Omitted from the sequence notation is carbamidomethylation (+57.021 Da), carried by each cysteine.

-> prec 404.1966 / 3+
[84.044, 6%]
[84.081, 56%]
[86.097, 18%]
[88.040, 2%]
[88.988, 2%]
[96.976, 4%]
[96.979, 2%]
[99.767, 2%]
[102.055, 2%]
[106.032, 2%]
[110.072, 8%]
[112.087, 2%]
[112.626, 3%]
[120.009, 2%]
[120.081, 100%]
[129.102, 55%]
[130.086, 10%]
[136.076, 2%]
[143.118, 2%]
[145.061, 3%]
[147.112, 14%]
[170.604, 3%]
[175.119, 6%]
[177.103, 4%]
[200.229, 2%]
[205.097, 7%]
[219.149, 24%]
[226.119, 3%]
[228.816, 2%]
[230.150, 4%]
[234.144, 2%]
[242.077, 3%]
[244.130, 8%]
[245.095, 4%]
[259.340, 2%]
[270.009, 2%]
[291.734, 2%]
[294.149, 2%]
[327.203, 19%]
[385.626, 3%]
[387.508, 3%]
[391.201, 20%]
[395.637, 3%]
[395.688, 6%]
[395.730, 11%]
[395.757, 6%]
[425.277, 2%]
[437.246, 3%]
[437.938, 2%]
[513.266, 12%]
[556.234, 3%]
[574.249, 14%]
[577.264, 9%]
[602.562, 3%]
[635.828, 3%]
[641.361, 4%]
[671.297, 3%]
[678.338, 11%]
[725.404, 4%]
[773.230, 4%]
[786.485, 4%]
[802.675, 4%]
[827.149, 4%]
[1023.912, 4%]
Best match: VFGSDKGEPM(+15.99)K
Conf.: good, 90%
Formula: C52H83N13O18S | Calculated monoisotopic mass: 1209.5700 Da | Precursor mass error: -1.7 ppm | Explained intensity: 63% | Precursor neutral mass: 1209.568 Da | Order not shown by the fragments: V1-S4, D5-K6, G7-P9
Peak annotations: {"immonium E-18": 84.044, "immonium K-17": 84.081, "immonium D": 88.040, "immonium E": 102.055, "immonium F": 120.081, "y1-18": 129.102, "y1-17": 130.086, "y1": 147.112, "a2": 219.149, "y2-64": 230.150, "y2": 294.149, "y3-64": 327.203, "b4": 391.201, "y5-64": 513.266, "y5": 577.264, "y6-64": 641.361}

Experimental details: Taxon: Schistosoma mansoni. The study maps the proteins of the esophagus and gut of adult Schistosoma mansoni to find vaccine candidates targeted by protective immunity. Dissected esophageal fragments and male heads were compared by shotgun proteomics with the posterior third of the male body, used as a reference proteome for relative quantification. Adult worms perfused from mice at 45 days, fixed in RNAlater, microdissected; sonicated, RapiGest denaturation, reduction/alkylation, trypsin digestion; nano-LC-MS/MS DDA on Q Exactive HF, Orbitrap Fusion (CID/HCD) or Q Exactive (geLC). Conditions of this sample: material: esophageal fragment; time: adult, 45 days after mouse infection. Proteins were digested with trypsin.